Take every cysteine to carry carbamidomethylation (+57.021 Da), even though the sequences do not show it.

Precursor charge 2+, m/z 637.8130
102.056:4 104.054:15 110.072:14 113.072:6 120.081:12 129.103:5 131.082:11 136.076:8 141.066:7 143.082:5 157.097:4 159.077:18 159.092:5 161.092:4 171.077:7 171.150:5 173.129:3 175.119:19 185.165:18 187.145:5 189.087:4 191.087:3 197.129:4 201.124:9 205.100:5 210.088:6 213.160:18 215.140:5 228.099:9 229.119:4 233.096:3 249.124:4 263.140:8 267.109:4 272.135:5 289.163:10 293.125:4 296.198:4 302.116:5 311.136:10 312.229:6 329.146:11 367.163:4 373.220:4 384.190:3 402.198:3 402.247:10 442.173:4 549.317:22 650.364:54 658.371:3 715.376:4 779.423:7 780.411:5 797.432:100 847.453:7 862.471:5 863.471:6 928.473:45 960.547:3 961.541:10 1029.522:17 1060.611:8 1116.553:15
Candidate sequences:
- GTSTMFTFINR (secure)
PTMs: none | Formula: C56H87N15O17S | Theoretical neutral mass: 1273.6125 Da | Error: -0.8 ppm | Backbone bonds with an ion: 9 of 10 | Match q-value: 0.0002 | Source protein: Long-chain-fatty-acid--CoA ligase (lcfB1, A0ABY3YSN3) | Organism: Streptomyces rimosus | Measured neutral mass: 1273.611 Da
Identified fragments: [(797.432, "y6"), (650.364, "y5"), (928.473, "y7"), (549.317, "y4"), (175.119, "y1"), (159.077, "b2"), (1029.522, "y8"), (1116.553, "y9"), (104.054, "imm(M)"), (120.081, "imm(F)"), (131.082, "a2"), (329.146, "b4-H2O"), (289.163, "y2"), (402.247, "y3"), (228.099, "b3-H2O"), (141.066, "b2-H2O"), (779.423, "y6-H2O"), (171.077, "internal TS-H2O"), (272.135, "y2-NH3"), (780.411, "y6-NH3"), (205.100, "internal TM-CO"), (189.087, "internal TS"), (161.092, "internal TS-CO"), (249.124, "internal FT"), (233.096, "internal TM")]

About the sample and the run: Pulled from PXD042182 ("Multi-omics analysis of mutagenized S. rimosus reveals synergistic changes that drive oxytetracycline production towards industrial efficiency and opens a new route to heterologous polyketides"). Species of origin: Streptomyces rimosus subsp. rimosus. Sample details: material: cells. Protein digestion was performed with trypsin. Instrument of acquisition: Q Exactive HF. Where isotope peaks gave a fragment's charge, it was converted to its singly charged m/z.